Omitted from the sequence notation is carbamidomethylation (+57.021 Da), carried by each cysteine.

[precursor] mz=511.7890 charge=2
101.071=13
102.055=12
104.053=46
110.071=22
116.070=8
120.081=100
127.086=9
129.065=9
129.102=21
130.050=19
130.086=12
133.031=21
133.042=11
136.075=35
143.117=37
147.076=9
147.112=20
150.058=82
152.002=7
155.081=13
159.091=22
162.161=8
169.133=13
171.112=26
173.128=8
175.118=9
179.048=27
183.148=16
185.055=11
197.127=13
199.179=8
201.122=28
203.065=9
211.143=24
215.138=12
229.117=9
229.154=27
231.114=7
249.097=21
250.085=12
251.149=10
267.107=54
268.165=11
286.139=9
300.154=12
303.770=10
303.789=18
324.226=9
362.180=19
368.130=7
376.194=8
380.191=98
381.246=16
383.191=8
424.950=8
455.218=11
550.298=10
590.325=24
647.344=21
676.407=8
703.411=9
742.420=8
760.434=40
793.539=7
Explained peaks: 380.191: b3+; 150.058: y1+; 267.107: b2+; 104.053: imm M; 760.434: b7+; 590.325: b5+; 110.071: imm H; 249.097: b2-H2O+; 362.180: b3-H2O+; 381.246: int PLIG; 102.055: a1+; 324.226: int IPL; 703.411: b6+; 742.420: b7-H2O+
First choice: EHIPLIGIM
Chance of being right: 99%
Chemical formula: C47H79N11O12S
Monoisotopic mass: 1021.5630 Da
Mass error: +0.4 ppm
Bonds covered: 6 of 8
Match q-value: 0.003
Stretches of unproven order: E1-H2, P4-L5

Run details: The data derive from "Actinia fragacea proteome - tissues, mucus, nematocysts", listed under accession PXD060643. This sample is of Actinia fragacea origin. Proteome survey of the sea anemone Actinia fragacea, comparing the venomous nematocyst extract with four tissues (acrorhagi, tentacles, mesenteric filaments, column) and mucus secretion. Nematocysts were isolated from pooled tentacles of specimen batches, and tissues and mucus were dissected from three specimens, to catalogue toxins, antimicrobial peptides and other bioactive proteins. Protease used: trypsin. The measurements used Q Exactive HF as the mass spectrometer and HCD for fragmentation.